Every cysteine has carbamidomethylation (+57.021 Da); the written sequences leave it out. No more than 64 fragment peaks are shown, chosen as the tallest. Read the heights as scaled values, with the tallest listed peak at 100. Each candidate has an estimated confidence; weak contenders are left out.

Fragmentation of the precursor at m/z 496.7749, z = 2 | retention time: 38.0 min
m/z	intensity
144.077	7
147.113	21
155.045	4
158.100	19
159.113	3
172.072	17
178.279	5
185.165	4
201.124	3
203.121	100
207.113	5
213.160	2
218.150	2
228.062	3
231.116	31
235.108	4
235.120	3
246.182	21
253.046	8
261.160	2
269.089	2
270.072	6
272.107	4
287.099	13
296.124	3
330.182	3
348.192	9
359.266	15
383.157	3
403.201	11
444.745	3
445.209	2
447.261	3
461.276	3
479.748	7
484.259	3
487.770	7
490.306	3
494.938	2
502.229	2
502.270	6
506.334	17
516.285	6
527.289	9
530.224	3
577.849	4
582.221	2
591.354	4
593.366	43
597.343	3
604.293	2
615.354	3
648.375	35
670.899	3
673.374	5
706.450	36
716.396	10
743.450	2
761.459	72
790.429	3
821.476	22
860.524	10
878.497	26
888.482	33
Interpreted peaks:
* 144.08 = a2+
* 147.11 = y1+
* 155.05 = b2-NH3+
* 172.07 = b2+
* 246.18 = y2+
* 269.09 = b3-H2O+
* 270.07 = b3-NH3+
* 287.10 = b3+
* 330.18 = int. LSF-H2O
* 348.19 = int. LSF
* 359.27 = y3+
* 383.16 = b4-NH3+
* 447.26 = int. SFLV
* 461.28 = int. LSFL
* 487.77 = p-H2O++
* 506.33 = y4+
* 593.37 = y5+
* 706.45 = y6+
* 821.48 = y7+
* 878.50 = y8+
Proposed sequence: NGDLSFLVK [confident, 99%]
PTMs: none
Theoretical neutral mass: 991.5338 Da
Error: +1.4 ppm
Share of listed intensity explained: 38%
Observed mass: 991.535 Da
Likely also present: MVIGTMLVK, 2+, precursor 496.29. Ions: b2+ 231.12, y4+ 490.31, b5+ 502.27, y5+ 591.35, y6+ 648.38, y7+ 761.46, y8+ 860.52

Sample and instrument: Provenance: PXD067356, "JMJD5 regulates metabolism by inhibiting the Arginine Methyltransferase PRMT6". The study's record names Homo sapiens and Mus musculus. The sample: genotype: JMJD5 wild type. Digestion enzyme: trypsin. The spectra come from Orbitrap Fusion Lumos, and fragmentation was by HCD.